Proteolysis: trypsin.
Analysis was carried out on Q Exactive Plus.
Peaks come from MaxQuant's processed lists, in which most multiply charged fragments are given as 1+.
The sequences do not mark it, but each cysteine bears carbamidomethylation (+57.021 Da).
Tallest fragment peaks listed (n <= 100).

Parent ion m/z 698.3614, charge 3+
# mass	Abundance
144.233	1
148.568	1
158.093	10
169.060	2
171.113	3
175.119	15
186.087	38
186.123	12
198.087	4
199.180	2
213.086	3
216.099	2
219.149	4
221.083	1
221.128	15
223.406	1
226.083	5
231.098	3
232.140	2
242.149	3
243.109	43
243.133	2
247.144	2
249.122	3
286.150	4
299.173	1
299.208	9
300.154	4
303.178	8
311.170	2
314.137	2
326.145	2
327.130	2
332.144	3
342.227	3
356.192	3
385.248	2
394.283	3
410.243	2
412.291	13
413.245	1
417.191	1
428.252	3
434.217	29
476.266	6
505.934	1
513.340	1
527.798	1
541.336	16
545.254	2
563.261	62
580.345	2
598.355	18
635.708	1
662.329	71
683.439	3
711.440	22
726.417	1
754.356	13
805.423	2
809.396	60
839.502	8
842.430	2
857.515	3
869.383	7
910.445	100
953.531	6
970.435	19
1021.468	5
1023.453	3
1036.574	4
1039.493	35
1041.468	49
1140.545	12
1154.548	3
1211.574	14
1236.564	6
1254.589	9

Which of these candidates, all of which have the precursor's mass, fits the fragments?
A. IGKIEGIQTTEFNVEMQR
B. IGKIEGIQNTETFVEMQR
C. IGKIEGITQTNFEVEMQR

B

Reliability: 99%
Peak annotations:
m/z 158.093: y1-NH3+
m/z 171.113: b2+
m/z 175.119: y1+
m/z 186.123: internal-GK
m/z 198.087: internal-NT-H2O
m/z 213.086: internal-TE-H2O
m/z 216.099: internal-NT
m/z 219.149: internal-FV-CO
m/z 221.128: internal-TF-CO
m/z 231.098: internal-TE
m/z 242.149: internal-IQ
m/z 243.109: internal-QN
m/z 243.133: internal-IE
m/z 247.144: internal-FV
m/z 249.122: internal-TF
m/z 286.150: y2-NH3+
m/z 299.173: internal-GIQ
m/z 299.208: b3+
m/z 300.154: internal-IEG
m/z 303.178: y2+
m/z 314.137: internal-TET-H2O
m/z 332.144: internal-TET
m/z 356.192: internal-IQN
m/z 394.283: b4-H2O+
m/z 412.291: b4+
m/z 417.191: y3-NH3+
m/z 428.252: internal-GKIE
m/z 434.217: y3+
m/z 513.340: a5+
m/z 527.798: b10++
m/z 541.336: b5+
m/z 545.254: y4-H2O+
m/z 563.261: y4+
m/z 580.345: b6-H2O+
m/z 598.355: b6+
m/z 662.329: y5+
m/z 711.440: b7+
m/z 809.396: y6+
m/z 839.502: b8+
m/z 910.445: y7+
m/z 1021.468: y8-H2O+
m/z 1036.574: b10-H2O+
m/z 1039.493: y8+
m/z 1140.545: y9+
m/z 1236.564: y10-H2O+
m/z 1254.589: y10+